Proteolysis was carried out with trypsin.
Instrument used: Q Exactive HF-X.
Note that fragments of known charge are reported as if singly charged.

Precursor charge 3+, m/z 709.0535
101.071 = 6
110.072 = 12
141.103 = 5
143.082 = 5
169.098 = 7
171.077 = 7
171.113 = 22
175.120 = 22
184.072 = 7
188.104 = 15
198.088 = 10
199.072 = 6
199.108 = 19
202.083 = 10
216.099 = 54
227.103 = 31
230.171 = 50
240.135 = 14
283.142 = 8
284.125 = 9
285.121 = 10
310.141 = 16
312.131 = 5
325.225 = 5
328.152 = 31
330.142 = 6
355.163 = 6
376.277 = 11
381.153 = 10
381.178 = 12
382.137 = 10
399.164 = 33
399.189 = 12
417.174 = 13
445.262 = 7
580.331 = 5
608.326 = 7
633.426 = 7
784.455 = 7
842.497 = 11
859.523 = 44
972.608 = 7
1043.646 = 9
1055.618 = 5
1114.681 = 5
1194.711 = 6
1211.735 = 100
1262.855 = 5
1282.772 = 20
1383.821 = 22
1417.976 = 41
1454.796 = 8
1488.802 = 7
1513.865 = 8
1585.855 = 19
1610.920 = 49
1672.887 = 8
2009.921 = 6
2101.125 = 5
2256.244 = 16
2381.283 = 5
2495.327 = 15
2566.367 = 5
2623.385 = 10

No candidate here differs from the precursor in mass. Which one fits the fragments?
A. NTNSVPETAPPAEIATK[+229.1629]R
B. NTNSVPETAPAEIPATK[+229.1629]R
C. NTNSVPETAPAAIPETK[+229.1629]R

C.

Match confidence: 99%
Ions assigned:
| m/z | ion |
|---|---|
| 141.103 | int AP-CO |
| 143.082 | int AA |
| 169.098 | int AP |
| 175.120 | y1 |
| 184.072 | int NS-H2O |
| 188.104 | a2 |
| 198.088 | b2-H2O |
| 199.072 | b2-NH3 |
| 199.108 | int PE-CO |
| 202.083 | int NS |
| 216.099 | b2 |
| 227.103 | int PE |
| 230.171 | intact tag |
| 240.135 | int APA |
| 310.141 | int PET-H2O |
| 312.131 | b3-H2O |
| 328.152 | int PET |
| 330.142 | b3 |
| 399.164 | b4-H2O |
| 399.189 | int PETA |
| 417.174 | b4 |
| 633.426 | y3 |
| 842.497 | y5-NH3 |
| 859.523 | y5 |
| 972.608 | y6 |
| 1043.646 | y7 |
| 1114.681 | y8 |
| 1194.711 | y9-NH3 |
| 1211.735 | y9 |
| 1282.772 | y10 |
| 1383.821 | y11 |